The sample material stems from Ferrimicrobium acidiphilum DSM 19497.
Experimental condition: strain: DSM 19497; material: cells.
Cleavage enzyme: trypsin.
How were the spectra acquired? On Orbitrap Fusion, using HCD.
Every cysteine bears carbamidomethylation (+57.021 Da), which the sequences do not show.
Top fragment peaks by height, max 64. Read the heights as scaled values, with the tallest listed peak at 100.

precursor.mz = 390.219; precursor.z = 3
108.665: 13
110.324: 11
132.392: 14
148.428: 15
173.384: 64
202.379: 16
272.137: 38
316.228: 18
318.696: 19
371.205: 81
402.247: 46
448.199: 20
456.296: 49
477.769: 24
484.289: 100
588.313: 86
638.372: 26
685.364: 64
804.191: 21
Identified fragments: 402.247 y4+, 588.313 y6+, 685.364 y7+, 272.137 b2+, 371.205 b3+, 484.289 b4+, 456.296 a4+
Top hit: RDVLPGEAGVR
Confidence: confident
Mods: none
Theoretical neutral mass: 1167.6360 Da
Cleavages seen: 5 of 10
Taxon: Ferrimicrobium acidiphilum
Cleavage: one end was not made by the enzyme